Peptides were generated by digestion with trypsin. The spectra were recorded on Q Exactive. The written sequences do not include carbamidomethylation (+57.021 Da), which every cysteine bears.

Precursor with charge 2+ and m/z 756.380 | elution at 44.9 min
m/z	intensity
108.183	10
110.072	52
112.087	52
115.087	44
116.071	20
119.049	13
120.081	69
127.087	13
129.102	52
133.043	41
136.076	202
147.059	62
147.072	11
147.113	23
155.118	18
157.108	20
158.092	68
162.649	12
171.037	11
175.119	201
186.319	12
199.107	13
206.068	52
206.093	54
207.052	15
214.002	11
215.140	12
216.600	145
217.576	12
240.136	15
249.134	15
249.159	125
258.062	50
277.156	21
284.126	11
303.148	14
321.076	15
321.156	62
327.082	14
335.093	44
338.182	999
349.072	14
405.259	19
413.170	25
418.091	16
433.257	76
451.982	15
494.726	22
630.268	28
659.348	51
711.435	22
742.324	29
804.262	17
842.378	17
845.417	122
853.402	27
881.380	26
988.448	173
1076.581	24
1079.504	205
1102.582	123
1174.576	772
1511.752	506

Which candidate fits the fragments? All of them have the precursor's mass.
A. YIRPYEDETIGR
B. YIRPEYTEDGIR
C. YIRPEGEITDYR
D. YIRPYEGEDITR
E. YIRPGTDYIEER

Candidate C.

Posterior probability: 0.99
Peak annotations: 112.087 -> imm R-NH3; 136.076 -> imm Y; 157.108 -> y1-H2O; 158.092 -> y1-NH3; 175.119 -> y1; 215.140 -> int. IT; 249.159 -> a2; 277.156 -> b2; 284.126 -> int. PEG; 321.156 -> y2-NH3; 338.182 -> y2; 405.259 -> a3; 413.170 -> int. PEGE; 433.257 -> b3; 659.348 -> b5; 845.417 -> b7; 853.402 -> y7; 1079.504 -> y9; 1174.576 -> b10; 1511.752 -> precursor